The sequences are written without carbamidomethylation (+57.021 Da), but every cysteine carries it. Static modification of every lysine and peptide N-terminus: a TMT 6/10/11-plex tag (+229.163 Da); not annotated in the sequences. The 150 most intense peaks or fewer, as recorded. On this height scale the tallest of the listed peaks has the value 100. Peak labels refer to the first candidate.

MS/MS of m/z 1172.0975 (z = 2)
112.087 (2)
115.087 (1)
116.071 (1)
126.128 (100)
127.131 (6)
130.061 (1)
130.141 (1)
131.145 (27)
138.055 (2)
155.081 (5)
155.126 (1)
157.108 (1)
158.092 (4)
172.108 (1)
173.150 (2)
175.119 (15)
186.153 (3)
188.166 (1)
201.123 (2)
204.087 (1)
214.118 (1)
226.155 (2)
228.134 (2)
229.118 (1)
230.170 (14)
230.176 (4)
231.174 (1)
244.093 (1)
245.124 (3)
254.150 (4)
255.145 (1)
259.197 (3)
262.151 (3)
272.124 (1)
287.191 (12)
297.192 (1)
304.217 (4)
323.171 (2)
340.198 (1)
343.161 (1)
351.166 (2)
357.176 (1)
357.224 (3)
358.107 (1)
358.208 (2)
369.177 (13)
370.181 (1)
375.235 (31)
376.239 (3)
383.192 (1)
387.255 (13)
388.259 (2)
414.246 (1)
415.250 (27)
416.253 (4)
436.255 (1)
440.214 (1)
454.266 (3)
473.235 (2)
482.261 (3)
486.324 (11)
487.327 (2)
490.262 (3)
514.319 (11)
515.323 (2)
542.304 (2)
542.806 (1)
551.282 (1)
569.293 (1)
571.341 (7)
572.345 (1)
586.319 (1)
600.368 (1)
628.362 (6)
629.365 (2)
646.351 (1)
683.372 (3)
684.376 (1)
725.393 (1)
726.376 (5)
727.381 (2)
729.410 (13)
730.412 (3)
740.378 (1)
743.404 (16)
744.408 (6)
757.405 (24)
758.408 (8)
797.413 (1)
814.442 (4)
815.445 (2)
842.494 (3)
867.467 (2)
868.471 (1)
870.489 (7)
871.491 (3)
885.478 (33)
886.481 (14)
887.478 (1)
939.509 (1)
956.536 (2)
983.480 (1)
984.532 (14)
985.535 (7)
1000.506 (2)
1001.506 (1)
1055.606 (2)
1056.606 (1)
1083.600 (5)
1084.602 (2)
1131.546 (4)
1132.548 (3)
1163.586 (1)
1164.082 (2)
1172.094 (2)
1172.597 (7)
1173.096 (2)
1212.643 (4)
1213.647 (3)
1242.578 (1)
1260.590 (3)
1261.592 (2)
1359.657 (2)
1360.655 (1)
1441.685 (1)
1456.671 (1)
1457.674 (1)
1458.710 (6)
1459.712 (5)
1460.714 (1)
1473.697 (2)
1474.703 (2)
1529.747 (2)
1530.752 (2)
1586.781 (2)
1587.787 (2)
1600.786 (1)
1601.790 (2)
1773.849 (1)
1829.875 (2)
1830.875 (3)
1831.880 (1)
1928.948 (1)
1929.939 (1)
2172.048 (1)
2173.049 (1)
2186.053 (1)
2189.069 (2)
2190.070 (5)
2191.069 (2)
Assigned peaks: 175.119 y1; 262.151 y2; 375.235 y3; 490.262 y4; 646.351 y6; 743.404 y7; 814.442 y8; 885.478 y9; 1000.506 y10; 1131.546 y11; 1260.590 y12; 1359.657 y13; 1473.697 y14; 1586.781 y15; 1829.875 y18; 1928.948 y19; 287.191 b1; 415.250 b2; 514.319 b3; 571.341 b4; 628.362 b5; 757.405 b6; 870.489 b7; 984.532 b8; 1083.600 b9; 1212.643 b10; 1458.710 b12; 1529.747 b13; 1600.786 b14; 157.108 y1-H2O; 158.092 y1-NH3; 245.124 y2-NH3; 357.224 y3-H2O; 358.208 y3-NH3; 473.235 y4-NH3; 725.393 y7-H2O; 726.376 y7-NH3; 797.413 y8-NH3; 867.467 y9-H2O; 983.480 y10-NH3; 1242.578 y12-H2O; 1456.671 y14-NH3; 740.378 b6-NH3; 1441.685 b12-NH3; 259.197 a1; 387.255 a2; 486.324 a3; 600.368 a5; 729.410 a6; 842.494 a7; 956.536 a8; 1055.606 a9; 1163.586 precursor-NH3 2+; 1172.094 precursor 2+; 155.081 int PG; 201.123 int LS; 214.118 int NV; 228.134 int QV; 229.118 int VE; 244.093 int GGE; 254.150 int PGV; 272.124 int GVD; 343.161 int NVE; 357.176 int EIN; 369.177 int PGVD; 482.261 int PGVDL; 569.293 int PGVDLS; 112.087 imm R-NH3; 230.170 cleaved tag; 126.128 tag reporter; 127.131 tag reporter; 130.141 tag reporter; 131.145 tag reporter; 231.174 cleaved tag isotope; 370.181 int PGVD isotope; 376.239 y3 isotope; 388.259 a2 isotope; 416.253 b2 isotope; 487.327 a3 isotope; 515.323 b3 isotope; 572.345 b4 isotope; 629.365 b5 isotope; 727.381 y7-NH3 isotope; 730.412 a6 isotope; 744.408 y7 isotope; 758.408 b6 isotope; 815.445 y8 isotope; 868.471 y9-H2O isotope; 871.491 b7 isotope; 886.481 y9 isotope; 887.478 y9 2nd isotope; 985.535 b8 isotope; 1001.506 y10 isotope; 1056.606 a9 isotope; 1084.602 b9 isotope; 1132.548 y11 isotope; 1164.082 precursor-NH3 2+ isotope; 1213.647 b10 isotope; 1261.592 y12 isotope; 1360.655 y13 isotope; 1457.674 y14-NH3 isotope; 1459.712 b12 isotope; 1460.714 b12 2nd isotope; 1474.703 y14 isotope; 1530.752 b13 isotope; 1587.787 y15 isotope; 1601.790 b14 isotope; 1830.875 y18 isotope; 1831.880 y18 2nd isotope; 1929.939 y19 isotope
Peptide candidates:
#1 GQVGGEINVEMDAAPGVDLSR	0.99
Monoisotopic mass: 2342.1739 Da; Error: +2.8 ppm; Bond coverage: 19 of 20; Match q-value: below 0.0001; From protein: Keratin, type I cytoskeletal 17 (KRT17, Q04695); Protein positions: 231-251; Precursor neutral mass: 2342.180 Da; Order taken from the database: G16-V17

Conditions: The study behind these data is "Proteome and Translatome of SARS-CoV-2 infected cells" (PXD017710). Sample organism: Homo sapiens. Experimental condition: run type: fraction series; material: cells; fraction: 2. Digestion protease: trypsin. Measured on Q Exactive HF (HCD).